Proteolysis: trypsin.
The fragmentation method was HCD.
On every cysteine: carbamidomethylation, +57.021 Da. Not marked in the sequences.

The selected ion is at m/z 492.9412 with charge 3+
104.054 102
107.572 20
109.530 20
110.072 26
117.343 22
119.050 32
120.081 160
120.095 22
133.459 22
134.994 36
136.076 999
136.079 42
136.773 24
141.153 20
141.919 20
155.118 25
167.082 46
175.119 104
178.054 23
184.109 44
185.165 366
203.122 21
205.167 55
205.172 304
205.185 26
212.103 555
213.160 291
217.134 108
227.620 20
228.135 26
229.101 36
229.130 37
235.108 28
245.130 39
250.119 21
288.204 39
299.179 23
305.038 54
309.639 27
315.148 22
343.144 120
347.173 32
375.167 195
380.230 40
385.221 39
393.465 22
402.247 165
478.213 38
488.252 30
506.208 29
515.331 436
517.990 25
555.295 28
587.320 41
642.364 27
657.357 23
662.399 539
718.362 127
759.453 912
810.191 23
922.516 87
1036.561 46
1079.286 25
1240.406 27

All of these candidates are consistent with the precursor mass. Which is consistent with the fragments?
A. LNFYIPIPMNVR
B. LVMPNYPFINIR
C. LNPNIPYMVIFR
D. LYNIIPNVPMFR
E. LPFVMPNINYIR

Option B. b and y ions that find a matching peak: 2 for A, 12 for B, 2 for C, 1 for D and 2 for E.

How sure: very strong, 99%
Annotation: y1 (175.119); y2 (288.204); y3 (402.247); y4 (515.331); y5 (662.399); y6 (759.453); y6²⁺ (380.230); y7 (922.516); y8 (1036.561); b2 (213.160); b5 (555.295); b6 (718.362); y3-NH3 (385.221); a2 (185.165); int. PN-CO (184.109); int. PN (212.103); int. PF-CO (217.134); int. IN (228.135); int. MP (229.101); int. PF (245.130); int. MPN (343.144); int. PNY (375.167); int. MPNY (506.208); immonium M (104.054); immonium F (120.081); immonium Y (136.076)